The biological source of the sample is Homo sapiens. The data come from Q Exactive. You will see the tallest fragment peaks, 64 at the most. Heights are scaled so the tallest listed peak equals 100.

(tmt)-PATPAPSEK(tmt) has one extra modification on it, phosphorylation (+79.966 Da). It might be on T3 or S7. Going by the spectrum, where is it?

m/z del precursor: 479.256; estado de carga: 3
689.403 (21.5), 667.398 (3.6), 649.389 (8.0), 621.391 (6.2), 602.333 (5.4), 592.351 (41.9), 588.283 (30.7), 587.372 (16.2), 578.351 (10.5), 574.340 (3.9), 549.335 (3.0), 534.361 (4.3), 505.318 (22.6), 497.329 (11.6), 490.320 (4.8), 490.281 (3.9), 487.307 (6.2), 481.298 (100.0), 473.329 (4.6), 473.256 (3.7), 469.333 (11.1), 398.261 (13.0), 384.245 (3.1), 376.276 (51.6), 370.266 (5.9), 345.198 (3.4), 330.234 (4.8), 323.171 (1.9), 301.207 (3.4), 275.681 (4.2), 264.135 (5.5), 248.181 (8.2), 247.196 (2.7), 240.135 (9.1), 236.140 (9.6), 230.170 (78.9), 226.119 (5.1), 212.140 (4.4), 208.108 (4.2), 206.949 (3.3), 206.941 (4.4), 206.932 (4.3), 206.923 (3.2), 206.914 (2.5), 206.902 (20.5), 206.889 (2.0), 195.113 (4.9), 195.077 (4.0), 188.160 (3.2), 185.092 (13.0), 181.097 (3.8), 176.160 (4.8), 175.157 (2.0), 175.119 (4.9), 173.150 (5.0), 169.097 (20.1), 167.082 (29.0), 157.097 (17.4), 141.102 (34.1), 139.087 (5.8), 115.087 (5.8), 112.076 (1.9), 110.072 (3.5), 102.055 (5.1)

Checked against y3+ at 592.351 and y4+ at 689.403: T3 fits, no fit for S7. The site is T3, that is, (tmt)-PAT(ph)PAPSEK(tmt).

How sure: near certain, 99%
Interpreted peaks: imm E = 102.055 | cleaved tag = 230.170 | a2+ = 370.266 | y1+ = 376.276 | b2+ = 398.261 | p-H2O+++ = 473.256 | b3-H3PO4+ = 481.298 | y2-H2O+ = 487.307 | y2+ = 505.318 | y3-H2O+ = 574.340 | b4-H3PO4+ = 578.351 | y3+ = 592.351 | b5-H3PO4+ = 649.389 | y4+ = 689.403